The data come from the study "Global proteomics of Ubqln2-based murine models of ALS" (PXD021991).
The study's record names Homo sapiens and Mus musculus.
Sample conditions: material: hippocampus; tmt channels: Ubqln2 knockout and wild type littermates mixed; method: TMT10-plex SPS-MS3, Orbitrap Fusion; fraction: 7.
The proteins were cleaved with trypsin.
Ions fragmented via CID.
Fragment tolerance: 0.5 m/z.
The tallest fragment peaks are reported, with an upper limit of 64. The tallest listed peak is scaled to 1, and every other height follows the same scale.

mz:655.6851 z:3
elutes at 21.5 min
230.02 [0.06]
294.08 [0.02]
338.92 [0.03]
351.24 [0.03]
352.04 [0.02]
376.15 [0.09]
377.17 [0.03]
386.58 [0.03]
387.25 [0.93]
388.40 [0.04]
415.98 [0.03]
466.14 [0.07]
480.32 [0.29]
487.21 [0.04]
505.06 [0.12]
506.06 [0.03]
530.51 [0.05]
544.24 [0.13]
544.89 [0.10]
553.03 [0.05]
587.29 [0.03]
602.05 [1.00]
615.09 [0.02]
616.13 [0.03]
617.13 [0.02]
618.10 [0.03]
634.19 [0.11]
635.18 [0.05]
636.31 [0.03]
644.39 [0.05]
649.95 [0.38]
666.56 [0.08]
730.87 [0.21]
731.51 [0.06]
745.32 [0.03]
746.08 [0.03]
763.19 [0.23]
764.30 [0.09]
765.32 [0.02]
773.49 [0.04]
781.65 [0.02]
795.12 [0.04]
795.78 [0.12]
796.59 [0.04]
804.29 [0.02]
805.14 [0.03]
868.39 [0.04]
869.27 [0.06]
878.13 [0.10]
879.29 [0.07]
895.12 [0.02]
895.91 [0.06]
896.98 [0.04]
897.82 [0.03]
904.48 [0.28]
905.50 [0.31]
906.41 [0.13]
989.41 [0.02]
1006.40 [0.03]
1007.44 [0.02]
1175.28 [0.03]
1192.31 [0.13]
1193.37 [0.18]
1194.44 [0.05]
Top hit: [+229.1629]-K[+229.1629]ADGEQDEEEK[+229.1629]
Confidence in the match: 0.99
Also possible: none
Formula: C74[13C]12H140N17[15N]3O31 | Theoretical neutral mass: 1964.0307 Da | Mass error: +1.4 ppm | Bonds covered: 8 of 10 | Source protein: Cell division cycle and apoptosis regulator protein 1 (Ccar1, Q8CH18) | Protein positions: 604-614 | Neutral mass: 1964.033 Da | Order not fixed by the main ion series: A2-D3, G4-E5
Annotation: 376.15: y1+, 377.17: y1+ isotope, 387.25: b3++, 480.32: b5++, 487.21: y2-H2O+, 505.06: y2+, 506.06: y2+ isotope, 544.24: b6++, 587.29: b1+, 602.05: b7++, 616.13: y3-H2O+, 634.19: y3+, 635.18: y3+ isotope, 666.56: b8++, 730.87: b9++, 763.19: y4+, 764.30: y4+ isotope, 773.49: b3+, 795.78: b10++, 878.13: y5+, 879.29: y5+ isotope, 1006.40: y6+, 1007.44: y6+ isotope, 1192.31: y8+